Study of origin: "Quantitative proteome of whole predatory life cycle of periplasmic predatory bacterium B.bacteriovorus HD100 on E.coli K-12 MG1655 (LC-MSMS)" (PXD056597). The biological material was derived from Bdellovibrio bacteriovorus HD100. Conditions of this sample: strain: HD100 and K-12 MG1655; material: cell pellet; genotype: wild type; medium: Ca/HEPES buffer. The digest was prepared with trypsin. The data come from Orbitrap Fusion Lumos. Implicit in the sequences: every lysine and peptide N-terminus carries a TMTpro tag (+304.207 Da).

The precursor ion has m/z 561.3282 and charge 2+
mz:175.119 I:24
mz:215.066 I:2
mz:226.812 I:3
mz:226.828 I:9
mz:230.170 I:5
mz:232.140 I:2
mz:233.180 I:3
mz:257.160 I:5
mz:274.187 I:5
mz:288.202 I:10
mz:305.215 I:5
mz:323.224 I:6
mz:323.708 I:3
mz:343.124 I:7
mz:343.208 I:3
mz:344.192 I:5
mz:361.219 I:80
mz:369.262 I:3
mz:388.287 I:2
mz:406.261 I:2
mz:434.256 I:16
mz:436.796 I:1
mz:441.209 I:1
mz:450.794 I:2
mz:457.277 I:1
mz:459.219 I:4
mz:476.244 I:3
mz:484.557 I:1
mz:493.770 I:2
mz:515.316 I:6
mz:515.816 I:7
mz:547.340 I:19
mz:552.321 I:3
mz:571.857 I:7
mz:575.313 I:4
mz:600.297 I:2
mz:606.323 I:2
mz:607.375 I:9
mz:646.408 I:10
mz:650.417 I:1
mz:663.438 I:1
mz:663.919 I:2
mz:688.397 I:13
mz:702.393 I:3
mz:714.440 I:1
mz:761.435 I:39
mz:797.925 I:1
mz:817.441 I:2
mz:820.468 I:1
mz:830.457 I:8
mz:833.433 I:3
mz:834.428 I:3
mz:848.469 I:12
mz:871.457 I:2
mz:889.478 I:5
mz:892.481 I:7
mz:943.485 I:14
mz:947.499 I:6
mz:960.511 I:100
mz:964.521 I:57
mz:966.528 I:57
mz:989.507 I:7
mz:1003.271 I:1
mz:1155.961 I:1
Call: EIVDSVR
Chance of being right: 99%
Monoisotopic mass: 1120.6413 Da
Precursor error: +0.5 ppm
Backbone bonds with an ion: 6 of 6
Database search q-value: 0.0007
Protein match: Chemotaxis protein (B9G79_06760, A0A1Z3N797)
Protein positions: 526-532
Order not shown by the fragments: none
Peak labels: 175.119 = y1, 257.160 = y2-NH3, 274.187 = y2, 305.215 = cleaved tag, 343.208 = y3-H2O, 344.192 = y3-NH3, 361.219 = y3, 406.261 = a1, 434.256 = b1, 459.219 = y4-NH3, 476.244 = y4, 547.340 = b2, 552.321 = precursor-H2O^2+, 575.313 = y5, 646.408 = b3, 688.397 = y6, 761.435 = b4, 820.468 = a5, 830.457 = b5-H2O, 848.469 = b5